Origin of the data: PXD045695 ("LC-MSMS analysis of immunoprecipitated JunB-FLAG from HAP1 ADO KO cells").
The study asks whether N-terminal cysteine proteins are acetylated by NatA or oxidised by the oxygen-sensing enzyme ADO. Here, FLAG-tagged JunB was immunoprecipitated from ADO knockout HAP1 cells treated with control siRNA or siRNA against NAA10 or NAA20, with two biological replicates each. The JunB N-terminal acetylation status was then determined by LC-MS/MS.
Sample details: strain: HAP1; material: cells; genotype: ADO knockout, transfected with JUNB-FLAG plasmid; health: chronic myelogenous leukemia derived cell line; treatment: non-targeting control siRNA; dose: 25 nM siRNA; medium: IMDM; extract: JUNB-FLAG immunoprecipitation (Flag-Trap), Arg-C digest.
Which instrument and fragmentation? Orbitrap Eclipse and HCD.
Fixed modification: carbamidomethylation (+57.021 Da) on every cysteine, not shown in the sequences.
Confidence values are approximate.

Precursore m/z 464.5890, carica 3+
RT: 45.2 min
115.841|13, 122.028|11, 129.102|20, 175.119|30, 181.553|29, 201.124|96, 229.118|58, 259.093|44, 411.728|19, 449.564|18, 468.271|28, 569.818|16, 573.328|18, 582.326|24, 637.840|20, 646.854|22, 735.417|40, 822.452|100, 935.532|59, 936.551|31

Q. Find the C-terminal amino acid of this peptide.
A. Arginine [R].

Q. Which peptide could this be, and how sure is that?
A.
- VEEVLSGKLFDR (very strong)

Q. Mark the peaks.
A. 175.119 y(1), 201.124 a(2), 229.118 b(2), 259.093 internal EE, 411.728 y(7)++, 468.271 y(8)++, 573.328 y(10)-H2O++, 582.326 y(10)++, 637.840 y(11)-H2O++, 646.854 y(11)++, 735.417 y(6), 822.452 y(7), 935.532 y(8)

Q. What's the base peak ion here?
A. The ion y(7) accounts for m/z 822.452: the last 7 residues (SGKLFDR), charge 1+.